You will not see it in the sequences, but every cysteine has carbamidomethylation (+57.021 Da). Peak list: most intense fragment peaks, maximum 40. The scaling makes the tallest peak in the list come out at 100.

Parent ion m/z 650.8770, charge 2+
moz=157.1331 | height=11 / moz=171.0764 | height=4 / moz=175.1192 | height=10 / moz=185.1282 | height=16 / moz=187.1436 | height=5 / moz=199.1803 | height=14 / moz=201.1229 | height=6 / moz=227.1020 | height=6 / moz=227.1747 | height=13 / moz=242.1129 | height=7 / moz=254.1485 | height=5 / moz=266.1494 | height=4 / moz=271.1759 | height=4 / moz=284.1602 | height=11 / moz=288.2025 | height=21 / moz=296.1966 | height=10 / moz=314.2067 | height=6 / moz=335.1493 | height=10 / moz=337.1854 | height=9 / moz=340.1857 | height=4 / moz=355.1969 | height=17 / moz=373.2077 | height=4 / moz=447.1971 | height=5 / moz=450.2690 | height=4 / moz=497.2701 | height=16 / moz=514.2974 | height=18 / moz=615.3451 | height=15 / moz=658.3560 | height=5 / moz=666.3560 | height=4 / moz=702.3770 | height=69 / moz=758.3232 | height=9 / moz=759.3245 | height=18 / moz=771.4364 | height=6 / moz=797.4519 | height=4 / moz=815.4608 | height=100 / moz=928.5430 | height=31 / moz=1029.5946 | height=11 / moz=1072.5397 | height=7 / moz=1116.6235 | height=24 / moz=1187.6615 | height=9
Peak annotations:
175.12  y1 +R
288.20  y2 +L
514.30  y4 +PE
615.35  y5 +T
702.38  y6 +S
815.46  y7 +L
928.54  y8 +I
1029.59  y9 +T
1116.62  y10 +S
1187.66  y11 +A
185.13  b2 +IA
373.21  b4 +ST
271.18  y2-NH3
497.27  y4-NH3
797.45  y7-H2O
254.15  b3-H2O
355.20  b4-H2O
157.13  a2
199.18  internal IL-CO
201.12  internal LS
227.10  internal PE
227.17  internal IL
296.20  internal ILS-H2O
314.21  internal ILS
340.19  internal PEL
Top hit: IASTILSTPELR (prob. 99%)
Modified residues: none | Elemental formula: C57H101N15O19 | Monoisotopic mass: 1299.7398 Da | Error: -0.3 ppm | Share of listed intensity explained: 81% | Bonds covered: 10 of 11 | Order not shown by the fragments: P9-E10

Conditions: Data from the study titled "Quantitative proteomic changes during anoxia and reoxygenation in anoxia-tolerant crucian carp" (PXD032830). The study asks how the proteome of the anoxia-tolerant crucian carp responds to anoxia and reoxygenation. Brain, heart and liver from fish kept in normoxia, five days of anoxia, or five days of anoxia plus one day of reoxygenation (six fish per group) were analysed by label-free proteomics. The proteins underwent trypsin digestion. The peptides were measured on Q Exactive.